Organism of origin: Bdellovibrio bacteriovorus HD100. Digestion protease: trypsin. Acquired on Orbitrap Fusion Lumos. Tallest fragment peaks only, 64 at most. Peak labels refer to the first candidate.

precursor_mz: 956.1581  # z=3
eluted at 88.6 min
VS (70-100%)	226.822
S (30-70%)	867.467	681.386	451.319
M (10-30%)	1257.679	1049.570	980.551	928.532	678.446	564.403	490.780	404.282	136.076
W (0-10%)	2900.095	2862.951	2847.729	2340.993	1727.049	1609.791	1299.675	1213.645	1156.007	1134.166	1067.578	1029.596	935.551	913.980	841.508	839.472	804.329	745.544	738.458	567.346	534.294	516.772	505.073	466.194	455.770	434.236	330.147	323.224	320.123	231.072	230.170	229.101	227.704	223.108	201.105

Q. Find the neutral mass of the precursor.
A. 2865.452 Da, the result of (m/z minus 1.00728) times 3.

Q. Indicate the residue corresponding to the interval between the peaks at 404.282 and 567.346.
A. Delta = 163.064; match: tyrosine (Y) (residue mass 163.063).

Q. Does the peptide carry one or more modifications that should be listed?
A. Yes: a TMTpro tag on the N-terminus and a TMTpro tag on K18.

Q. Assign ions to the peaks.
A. imm Y at 136.076, int. PM-CO at 201.105, int. PM at 229.101, int. PMT at 330.147, b1 at 404.282, y1 at 451.319, y5-H2O 2+ at 455.770, int. TSYN at 466.194, y2 at 564.403, b2 at 567.346, y3 at 678.446, b3 at 681.386, a4 at 839.472, y4 at 841.508, b4 at 867.467, y5 at 928.532, b5 at 980.551, y6 at 1029.596, b6-H2O at 1049.570, b6 at 1067.578, y8 at 1257.679, b8-H2O at 1299.675, b10 at 1609.791

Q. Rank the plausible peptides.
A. [TMTpro]-VYNWLSYSYEPMTSYNIK[TMTpro], firm, 99%

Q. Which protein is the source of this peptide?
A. Gliding motility protein (B9G79_07330, A0A1Z3N7G1), residues 215 to 232.

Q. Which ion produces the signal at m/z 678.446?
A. m/z 678.446 is y3: the last 3 residues (NIK), charge 1+.

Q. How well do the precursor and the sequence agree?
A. Calculated m/z: 956.1588; error: -0.7 ppm.